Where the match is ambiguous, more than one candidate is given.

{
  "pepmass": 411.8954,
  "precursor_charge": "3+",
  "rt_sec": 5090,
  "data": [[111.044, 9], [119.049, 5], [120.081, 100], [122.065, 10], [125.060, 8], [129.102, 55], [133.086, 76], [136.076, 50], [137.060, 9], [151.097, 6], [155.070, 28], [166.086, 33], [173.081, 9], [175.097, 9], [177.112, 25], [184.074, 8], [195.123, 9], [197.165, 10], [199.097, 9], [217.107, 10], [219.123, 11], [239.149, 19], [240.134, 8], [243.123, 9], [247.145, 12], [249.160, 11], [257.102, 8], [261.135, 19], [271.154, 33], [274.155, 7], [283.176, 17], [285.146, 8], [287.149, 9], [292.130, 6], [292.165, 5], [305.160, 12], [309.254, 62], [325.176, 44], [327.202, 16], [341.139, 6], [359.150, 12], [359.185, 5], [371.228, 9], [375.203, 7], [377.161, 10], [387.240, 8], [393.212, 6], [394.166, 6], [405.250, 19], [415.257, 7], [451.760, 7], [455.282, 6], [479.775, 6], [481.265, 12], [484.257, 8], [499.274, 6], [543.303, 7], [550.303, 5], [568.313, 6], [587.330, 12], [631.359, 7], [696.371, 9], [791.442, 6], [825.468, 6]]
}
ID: KYLYQKIMF
Estimated probability: 99%
Mass error: +1.3 ppm | Intensity explained: 29% | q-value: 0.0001 | Source protein: Pescadillo homolog (PES1, O00541) | Protein's organism: Homo sapiens | Residues the ladder does not order: K1-Y2, K6-M8
Explained peaks: 120.081: immonium F | 136.076: immonium Y | 166.086: y1 | 274.155: b2-H2O | 292.165: b2 | 325.176: y5-NH3++ | 387.240: b3-H2O | 405.250: b3 | 550.303: b4-H2O | 568.313: b4 | 696.371: b5

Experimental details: Sample source (organism): Homo sapiens. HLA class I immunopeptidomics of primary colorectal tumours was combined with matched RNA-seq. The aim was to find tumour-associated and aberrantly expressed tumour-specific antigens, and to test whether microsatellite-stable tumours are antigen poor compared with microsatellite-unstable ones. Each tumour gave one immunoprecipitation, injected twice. No protease was used to prepare these peptides. The measurements were made on Orbitrap Ascend.